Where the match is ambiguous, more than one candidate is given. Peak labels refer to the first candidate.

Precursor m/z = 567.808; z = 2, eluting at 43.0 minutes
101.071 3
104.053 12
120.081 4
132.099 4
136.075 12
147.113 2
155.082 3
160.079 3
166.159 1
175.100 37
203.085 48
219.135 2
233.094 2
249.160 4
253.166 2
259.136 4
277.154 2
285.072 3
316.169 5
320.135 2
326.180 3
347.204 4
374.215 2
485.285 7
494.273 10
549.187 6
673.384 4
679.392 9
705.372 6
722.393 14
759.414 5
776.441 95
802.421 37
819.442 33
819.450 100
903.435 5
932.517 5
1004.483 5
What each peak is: 347.20 = y3 +TAR | 494.27 = y4 +F | 722.39 = y6 +GK[Carbamyl] | 819.45 = y7 +P | 203.09 = b2 +MA | 316.17 = b3 +I | 705.37 = y6-NH3 | 802.42 = y7-NH3 | 155.08 = internal-PG | 326.18 = internal-PGK[Carbamyl] | 104.05 = imm(M) | 120.08 = imm(F)
First choice: MAIPGK[Carbamyl]FTAR, 0.90
Share of listed intensity explained: 49%
Cleavages seen: 5 of 9
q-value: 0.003
Order not fixed by the main ion series: M1-A2, G5-K6, T8-R10

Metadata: organism=Acipenser baerii. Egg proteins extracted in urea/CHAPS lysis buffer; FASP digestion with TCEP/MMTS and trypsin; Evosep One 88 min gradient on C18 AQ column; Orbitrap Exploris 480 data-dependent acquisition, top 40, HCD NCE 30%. Proteins were proteolysed with trypsin. Measured on Orbitrap Exploris 480.